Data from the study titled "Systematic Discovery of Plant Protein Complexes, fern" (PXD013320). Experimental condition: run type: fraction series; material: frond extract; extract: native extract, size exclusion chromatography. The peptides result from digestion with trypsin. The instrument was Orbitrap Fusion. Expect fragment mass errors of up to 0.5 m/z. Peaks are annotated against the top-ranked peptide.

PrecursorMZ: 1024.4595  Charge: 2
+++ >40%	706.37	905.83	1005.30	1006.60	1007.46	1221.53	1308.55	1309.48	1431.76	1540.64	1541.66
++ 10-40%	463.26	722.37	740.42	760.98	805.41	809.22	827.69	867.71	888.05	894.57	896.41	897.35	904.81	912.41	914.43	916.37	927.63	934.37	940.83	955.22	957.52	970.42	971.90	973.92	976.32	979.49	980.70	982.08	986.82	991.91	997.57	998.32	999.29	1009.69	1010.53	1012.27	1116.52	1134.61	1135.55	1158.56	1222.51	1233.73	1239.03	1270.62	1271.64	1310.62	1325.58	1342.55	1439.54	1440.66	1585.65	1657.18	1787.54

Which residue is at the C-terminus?
That is lysine (K).

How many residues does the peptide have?
19 residues.

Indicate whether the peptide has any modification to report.
No, none to report.

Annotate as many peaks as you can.
- y14, 1540.64
- y11, 1221.53
- y12, 1308.55
- y6, 706.37
- y12 iso1, 1309.48
- y14 iso1, 1541.66
- y9, 1005.30
- y8, 934.37
- b13, 1342.55
- y10, 1134.61
- y8-H2O, 916.37
- b9, 914.43
- b9-H2O, 896.41
- y11 iso1, 1222.51
- y13 iso1, 1440.66
- b15, 1585.65
- y10 iso1, 1135.55
- y13, 1439.54
- y10-H2O, 1116.52
- y4, 463.26
- b7-H2O, 722.37
- b9-H2O iso1, 897.35
- b7, 740.42
- y7, 805.41

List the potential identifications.
GFGFVTMSSEAEVNEAMNK
Assignment confidence: 99%

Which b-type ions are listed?
b7, b9, b13 and b15.